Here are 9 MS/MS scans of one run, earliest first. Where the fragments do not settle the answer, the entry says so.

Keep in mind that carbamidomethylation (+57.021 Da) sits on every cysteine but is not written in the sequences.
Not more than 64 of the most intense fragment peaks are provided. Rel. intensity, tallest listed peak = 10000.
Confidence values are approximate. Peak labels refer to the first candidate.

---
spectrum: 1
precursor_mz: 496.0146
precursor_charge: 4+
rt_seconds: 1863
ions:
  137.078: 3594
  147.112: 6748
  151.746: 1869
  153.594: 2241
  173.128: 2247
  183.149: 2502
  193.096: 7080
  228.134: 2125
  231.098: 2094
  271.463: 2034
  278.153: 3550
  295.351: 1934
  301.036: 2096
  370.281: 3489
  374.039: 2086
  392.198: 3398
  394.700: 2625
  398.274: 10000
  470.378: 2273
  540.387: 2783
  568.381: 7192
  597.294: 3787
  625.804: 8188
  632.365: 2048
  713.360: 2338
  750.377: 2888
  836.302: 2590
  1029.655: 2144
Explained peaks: y1 147.11, LN internal 228.13, y2 278.15, a4 370.28, y3 392.20, b4 398.27, a6 540.39, b6 568.38, y11^2 597.29, y12^2 625.80
Ranked matches:
1. KVAVIGYGSQGHAHALNMK [0.90]
Chemical formula: C87H141N27O24S
Calculated monoisotopic mass: 1980.0363 Da
Cleavages seen: 7 of 18
From protein: Ketol-acid reductoisomerase (NADP(+)) (ilvC, A0A0K2G8M2)
Precursor neutral mass: 1980.029 Da
Order not fixed by the main ion series: K1-V4, I5-G6, S9-L16

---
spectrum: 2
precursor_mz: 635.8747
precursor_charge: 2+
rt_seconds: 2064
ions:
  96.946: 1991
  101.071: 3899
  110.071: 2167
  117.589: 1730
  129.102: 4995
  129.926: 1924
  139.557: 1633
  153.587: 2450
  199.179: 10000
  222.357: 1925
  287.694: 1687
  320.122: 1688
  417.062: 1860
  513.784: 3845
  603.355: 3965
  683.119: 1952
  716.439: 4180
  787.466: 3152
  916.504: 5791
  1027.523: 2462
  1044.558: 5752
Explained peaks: imm(Q) 101.07, y1-18 129.10, a2 199.18, y9-18^2 513.78, y5 603.36, y6 716.44, y7 787.47, y8 916.50
Ranked matches:
1. IIQEALSNVRK [0.90]
Chemical formula: C55H99N17O17
Calculated monoisotopic mass: 1269.7405 Da
Cleavages seen: 4 of 10
From protein: Putative Histidine kinase with N-terminal NAD-binding region (NITMOv2_0123, A0A0K2G6J5)
Precursor neutral mass: 1269.735 Da
Order not fixed by the main ion series: I1-Q3, S7-K11

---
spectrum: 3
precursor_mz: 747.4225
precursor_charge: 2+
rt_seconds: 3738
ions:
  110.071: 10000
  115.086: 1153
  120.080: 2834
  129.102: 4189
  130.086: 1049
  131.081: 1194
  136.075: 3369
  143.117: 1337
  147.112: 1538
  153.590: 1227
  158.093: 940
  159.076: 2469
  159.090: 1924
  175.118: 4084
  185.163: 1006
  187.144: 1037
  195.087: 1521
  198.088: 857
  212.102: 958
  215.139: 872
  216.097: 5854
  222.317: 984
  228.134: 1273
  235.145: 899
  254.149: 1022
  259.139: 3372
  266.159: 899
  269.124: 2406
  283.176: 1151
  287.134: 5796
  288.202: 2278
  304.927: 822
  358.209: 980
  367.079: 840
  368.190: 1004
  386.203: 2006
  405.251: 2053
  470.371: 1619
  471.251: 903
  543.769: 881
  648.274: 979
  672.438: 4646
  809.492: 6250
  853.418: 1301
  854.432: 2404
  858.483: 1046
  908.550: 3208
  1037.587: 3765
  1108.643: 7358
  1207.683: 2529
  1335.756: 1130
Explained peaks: imm(H) 110.07, y1-18 129.10, y1-17 130.09, y1 147.11, y7^2 405.25, y6 672.44, y7 809.49
Ranked matches:
1. KAEERAHILEGLK [0.90]
Chemical formula: C65H112N20O20
Calculated monoisotopic mass: 1492.8362 Da
Cleavages seen: 3 of 12
From protein: DNA gyrase subunit A (gyrA, A0A0K2G694)
Precursor neutral mass: 1492.830 Da
Order not fixed by the main ion series: K1-A6, I8-L12

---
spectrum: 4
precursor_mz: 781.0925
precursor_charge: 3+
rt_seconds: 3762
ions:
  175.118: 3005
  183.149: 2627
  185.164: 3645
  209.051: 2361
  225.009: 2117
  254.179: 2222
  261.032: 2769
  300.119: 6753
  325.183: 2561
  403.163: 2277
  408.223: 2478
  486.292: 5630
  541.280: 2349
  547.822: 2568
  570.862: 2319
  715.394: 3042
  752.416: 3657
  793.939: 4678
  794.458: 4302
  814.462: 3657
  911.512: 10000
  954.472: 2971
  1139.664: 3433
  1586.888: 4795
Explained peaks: PDS internal 300.12, b3-18 325.18, y4 486.29, y7 715.39, y15^2 793.94, y8 814.46, y9 911.51, y15 1586.89
Ranked matches:
1. DVKPDSIPLNTLHPVAGTPLEK [0.60]
2. anything else [0.40]
Precursor neutral mass: 2340.256 Da

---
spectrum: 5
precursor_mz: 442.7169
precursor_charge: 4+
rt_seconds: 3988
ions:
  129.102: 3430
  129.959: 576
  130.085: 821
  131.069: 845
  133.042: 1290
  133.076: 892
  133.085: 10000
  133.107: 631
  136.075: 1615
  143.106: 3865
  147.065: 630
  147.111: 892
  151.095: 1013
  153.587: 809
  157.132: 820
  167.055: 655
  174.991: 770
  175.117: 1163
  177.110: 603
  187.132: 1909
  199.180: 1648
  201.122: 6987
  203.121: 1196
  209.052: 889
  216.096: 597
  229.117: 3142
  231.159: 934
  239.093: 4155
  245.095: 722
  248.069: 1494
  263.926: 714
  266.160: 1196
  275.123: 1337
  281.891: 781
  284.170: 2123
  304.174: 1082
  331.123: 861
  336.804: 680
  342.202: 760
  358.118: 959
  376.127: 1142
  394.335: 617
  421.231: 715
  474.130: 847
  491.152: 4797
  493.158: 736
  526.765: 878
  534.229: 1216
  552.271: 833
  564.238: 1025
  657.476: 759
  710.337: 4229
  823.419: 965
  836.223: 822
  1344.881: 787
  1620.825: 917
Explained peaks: y1-18 129.10, y1-17 130.09, a1 133.04, y1 147.11, b2 248.07, y2-18 266.16, y2 284.17, SQD internal 331.12, DLL internal 342.20, b3-18 358.12, b3 376.13, y3 421.23, b4-17 474.13, b4 491.15, y4 552.27, y6 710.34, y7 823.42
Ranked matches:
1. CSQDLLDLIGTMHHK [0.99]
Chemical formula: C74H122N22O24S2
Calculated monoisotopic mass: 1766.8444 Da
Cleavages seen: 9 of 14
From protein: PqqD family protein (NITMOv2_2451, A0A0K2GDB8)
Precursor neutral mass: 1766.838 Da
Order not fixed by the main ion series: C1-S2, L5-L8, G10-T11

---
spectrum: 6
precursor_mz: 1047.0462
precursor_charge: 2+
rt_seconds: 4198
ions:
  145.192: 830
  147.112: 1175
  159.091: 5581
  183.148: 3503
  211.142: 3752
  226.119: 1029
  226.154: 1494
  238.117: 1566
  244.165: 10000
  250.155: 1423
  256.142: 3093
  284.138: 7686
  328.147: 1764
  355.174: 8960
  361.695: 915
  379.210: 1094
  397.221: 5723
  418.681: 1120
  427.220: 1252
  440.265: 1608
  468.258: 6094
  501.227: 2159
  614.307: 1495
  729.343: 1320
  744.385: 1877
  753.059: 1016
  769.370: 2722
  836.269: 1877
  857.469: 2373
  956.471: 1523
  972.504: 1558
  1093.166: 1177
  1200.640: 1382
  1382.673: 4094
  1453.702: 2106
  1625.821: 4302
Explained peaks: y1 147.11, imm(W) 159.09, a2 183.15, b2 211.14, y2-18 226.15, y2 244.17, PW-28 internal 256.14, PW internal 284.14, PTE internal 328.15, PWA internal 355.17, b3-18 379.21, b3 397.22, PTEV internal 427.22, a4 440.27, b4 468.26, KEQD internal 501.23, y6 744.39, y7 857.47, y8 972.50, y14 1625.82
Ranked matches:
1. LPWAPTEVNIDIKEQDPK [0.90]
Chemical formula: C95H149N23O30
Calculated monoisotopic mass: 2092.0841 Da
Cleavages seen: 8 of 17
From protein: Putative Nitrite oxidoreductase, cytochrome c containing membrane subunit (NITMOv2_3640, A0A0K2GHE3)
Precursor neutral mass: 2092.078 Da
Order not fixed by the main ion series: L1-P2, P5-I10, K13-D16

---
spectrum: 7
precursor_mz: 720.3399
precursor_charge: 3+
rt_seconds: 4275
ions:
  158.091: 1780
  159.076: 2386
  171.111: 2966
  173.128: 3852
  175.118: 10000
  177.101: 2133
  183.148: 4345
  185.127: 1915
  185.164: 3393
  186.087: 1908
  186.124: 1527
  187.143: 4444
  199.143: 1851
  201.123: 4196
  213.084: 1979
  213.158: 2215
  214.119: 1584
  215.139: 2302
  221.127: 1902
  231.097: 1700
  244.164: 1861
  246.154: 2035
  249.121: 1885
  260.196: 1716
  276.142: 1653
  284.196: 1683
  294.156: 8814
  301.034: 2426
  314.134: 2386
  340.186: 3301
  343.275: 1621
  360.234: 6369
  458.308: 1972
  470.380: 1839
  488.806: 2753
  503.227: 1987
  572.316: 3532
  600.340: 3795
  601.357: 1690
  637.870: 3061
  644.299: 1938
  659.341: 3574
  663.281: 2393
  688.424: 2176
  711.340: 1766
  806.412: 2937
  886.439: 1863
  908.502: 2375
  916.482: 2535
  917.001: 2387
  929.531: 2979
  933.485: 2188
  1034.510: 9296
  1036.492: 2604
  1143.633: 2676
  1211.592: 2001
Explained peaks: y1-17 158.09, y1 175.12, a2 187.14, b2 215.14, y3 360.23, y5 572.32, y6 659.34, y7 806.41, y9 1034.51
Ranked matches:
1. LTTEGQFNSFPMFSPDGKR [0.90]
Chemical formula: C96H143N25O30S
Calculated monoisotopic mass: 2158.0153 Da
Cleavages seen: 7 of 18
From protein: TolB protein (NITMOv2_4438, A0A0K2GJK9)
Precursor neutral mass: 2157.998 Da
Order not fixed by the main ion series: L1-T2, T3-F10, P11-M12, P15-D16, G17-K18

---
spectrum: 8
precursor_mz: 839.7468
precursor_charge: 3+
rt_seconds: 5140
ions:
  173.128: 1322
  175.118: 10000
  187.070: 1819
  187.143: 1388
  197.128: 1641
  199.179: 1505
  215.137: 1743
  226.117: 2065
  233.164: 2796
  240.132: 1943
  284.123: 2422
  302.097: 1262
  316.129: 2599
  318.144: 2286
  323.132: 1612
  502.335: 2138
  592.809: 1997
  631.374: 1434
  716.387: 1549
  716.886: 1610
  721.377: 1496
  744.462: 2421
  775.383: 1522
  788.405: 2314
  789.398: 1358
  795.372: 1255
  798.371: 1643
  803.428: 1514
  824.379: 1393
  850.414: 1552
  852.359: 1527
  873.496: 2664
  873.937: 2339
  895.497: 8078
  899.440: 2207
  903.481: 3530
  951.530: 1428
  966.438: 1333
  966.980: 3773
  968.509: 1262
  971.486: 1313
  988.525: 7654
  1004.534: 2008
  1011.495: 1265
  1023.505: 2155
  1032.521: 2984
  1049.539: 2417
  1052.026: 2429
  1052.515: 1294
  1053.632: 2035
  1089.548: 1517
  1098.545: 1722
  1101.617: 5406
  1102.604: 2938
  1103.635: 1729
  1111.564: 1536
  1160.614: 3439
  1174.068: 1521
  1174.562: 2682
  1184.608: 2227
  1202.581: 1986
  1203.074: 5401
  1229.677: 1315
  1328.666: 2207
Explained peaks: y1 175.12, a2 233.16, y10^2 592.81, y13^2 721.38, y7 803.43, y15^2 850.41, y17^2 971.49, y10 1184.61, y12 1328.67
Ranked matches:
1. FLWELEEEIGSPHFSQGLKDR [0.90]
Chemical formula: C115H169N29O35
Calculated monoisotopic mass: 2516.2336 Da
Cleavages seen: 7 of 20
From protein: Putative Peptidase M20 (NITMOv2_4593, A0A0K2GJ51)
Precursor neutral mass: 2516.219 Da
Order not fixed by the main ion series: F1-E4, L5-E6, G10-S11, P12-F14, S15-D20

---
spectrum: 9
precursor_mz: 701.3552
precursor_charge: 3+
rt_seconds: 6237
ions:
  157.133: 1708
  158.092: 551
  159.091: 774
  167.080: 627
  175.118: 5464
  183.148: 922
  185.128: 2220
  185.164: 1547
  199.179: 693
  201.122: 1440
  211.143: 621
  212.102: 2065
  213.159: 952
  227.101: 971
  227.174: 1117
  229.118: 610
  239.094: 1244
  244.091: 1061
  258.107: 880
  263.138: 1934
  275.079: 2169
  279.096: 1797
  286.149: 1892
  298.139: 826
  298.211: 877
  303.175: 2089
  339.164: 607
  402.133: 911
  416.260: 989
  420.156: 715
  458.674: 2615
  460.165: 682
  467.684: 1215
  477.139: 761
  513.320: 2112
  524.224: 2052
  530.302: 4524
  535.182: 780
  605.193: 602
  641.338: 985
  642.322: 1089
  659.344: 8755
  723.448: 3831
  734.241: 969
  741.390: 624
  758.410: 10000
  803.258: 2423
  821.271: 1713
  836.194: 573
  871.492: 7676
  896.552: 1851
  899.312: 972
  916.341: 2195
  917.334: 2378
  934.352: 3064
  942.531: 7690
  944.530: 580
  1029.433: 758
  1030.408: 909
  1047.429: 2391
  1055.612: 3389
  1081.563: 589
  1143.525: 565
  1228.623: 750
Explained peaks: LA-28 internal 157.13, y1-17 158.09, y1 175.12, LA internal 185.13, LV-28 internal 185.16, LL-28 internal 199.18, SL internal 201.12, LV internal 213.16, LL internal 227.17, VE internal 229.12, DQ internal 244.09, QE internal 258.11, b2 275.08, y2-17 286.15, LLA internal 298.21, y2 303.18, y3 416.26, SDQE internal 460.17, b4 477.14, y4 530.30, b5 605.19, y5-18 641.34, y5-17 642.32, y5 659.34, b6 734.24, y6-17 741.39, y6 758.41, b7-18 803.26, b7 821.27, y7 871.49, b8-18 916.34, b8 934.35, y8 942.53, b9-18 1029.43, b9-17 1030.41, b9 1047.43, y9 1055.61
Ranked matches:
1. NCSDQESLLLALVENLQR [0.99]
Chemical formula: C87H148N26O32S
Calculated monoisotopic mass: 2101.0474 Da
Cleavages seen: 15 of 17
From protein: Chromosomal partitioning protein ParB (parB, A0A0K2G720)
Precursor neutral mass: 2101.044 Da
Order not fixed by the main ion series: N1-C2, S3-D4

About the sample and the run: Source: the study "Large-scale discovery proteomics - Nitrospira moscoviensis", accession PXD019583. Organism of origin: Nitrospira moscoviensis. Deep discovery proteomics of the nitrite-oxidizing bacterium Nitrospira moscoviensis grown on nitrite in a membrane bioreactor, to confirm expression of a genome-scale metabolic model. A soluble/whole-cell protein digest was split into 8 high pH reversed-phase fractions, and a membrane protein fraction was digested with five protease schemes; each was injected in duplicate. Conditions of this sample: run type: fraction series; strain: M-1; genome: NZ_CP011801.1; material: cells; medium: NOB mineral salts medium with nitrite; setting: membrane bioreactor, steady state; extract: soluble protein fraction, high pH reversed-phase fractionated; fraction: high pH fraction 6. Protease for the digest: trypsin. Mass spectrometer: Q Exactive.